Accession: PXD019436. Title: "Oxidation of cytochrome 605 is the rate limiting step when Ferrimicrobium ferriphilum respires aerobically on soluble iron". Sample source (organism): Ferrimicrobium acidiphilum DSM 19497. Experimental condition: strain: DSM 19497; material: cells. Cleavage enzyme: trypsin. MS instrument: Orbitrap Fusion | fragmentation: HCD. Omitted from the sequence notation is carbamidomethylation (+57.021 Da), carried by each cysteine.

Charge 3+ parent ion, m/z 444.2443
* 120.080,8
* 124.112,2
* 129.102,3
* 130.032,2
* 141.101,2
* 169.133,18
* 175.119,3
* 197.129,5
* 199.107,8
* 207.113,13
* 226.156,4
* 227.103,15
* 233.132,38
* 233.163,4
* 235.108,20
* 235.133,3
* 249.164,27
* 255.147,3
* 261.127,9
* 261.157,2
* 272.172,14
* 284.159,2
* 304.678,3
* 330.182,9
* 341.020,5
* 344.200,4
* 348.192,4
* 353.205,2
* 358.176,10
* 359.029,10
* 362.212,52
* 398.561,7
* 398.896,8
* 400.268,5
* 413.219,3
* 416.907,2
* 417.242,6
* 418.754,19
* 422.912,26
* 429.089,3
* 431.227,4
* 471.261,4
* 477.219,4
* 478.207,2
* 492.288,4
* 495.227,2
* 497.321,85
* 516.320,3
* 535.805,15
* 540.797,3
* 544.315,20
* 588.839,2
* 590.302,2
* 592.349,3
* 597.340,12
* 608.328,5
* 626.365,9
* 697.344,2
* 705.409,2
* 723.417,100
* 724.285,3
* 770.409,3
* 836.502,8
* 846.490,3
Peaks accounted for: 120.08: F immonium, 175.12: y1, 197.13: b2-CH4SO, 199.11: PE-CO internal, 207.11: SF-CO internal, 226.16: PK internal, 227.10: PE internal, 233.13: a2, 235.11: SF internal, 249.16: y4^2+, 255.15: y2-NH3, 261.13: b2, 272.17: y2, 284.16: b3-CH4SO, 304.68: y5-H2O^2+, 330.18: LSF-H2O internal, 348.19: LSF internal, 353.21: y6-H2O^2+, 362.21: y6^2+, 400.27: y3, 418.75: y7^2+, 422.91: precursor-CH4SO^3+, 431.23: b4-CH4SO, 477.22: b4-H2O, 492.29: y8^2+, 495.23: b4, 497.32: y4, 535.81: y9^2+, 544.32: b5-CH4SO, 590.30: b5-H2O, 592.35: y10^2+, 626.37: y5, 705.41: y6-H2O, 723.42: y6, 770.41: b7-CH4SO, 836.50: y7
Top hit: M(+15.99)LSFLPEPKPR
Certainty: 99%
Mods: oxidation on M1; Molecular formula: C61H99N15O16S; Theoretical neutral mass: 1329.7115 Da; Mass error: -0.3 ppm; Share of listed intensity explained: 81%; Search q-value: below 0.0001; Protein: NAD-specific glutamate dehydrogenase (gdhB, A0A0D8FYP6); Residues: 757-767; Organism: Ferrimicrobium acidiphilum; Order taken from the database: none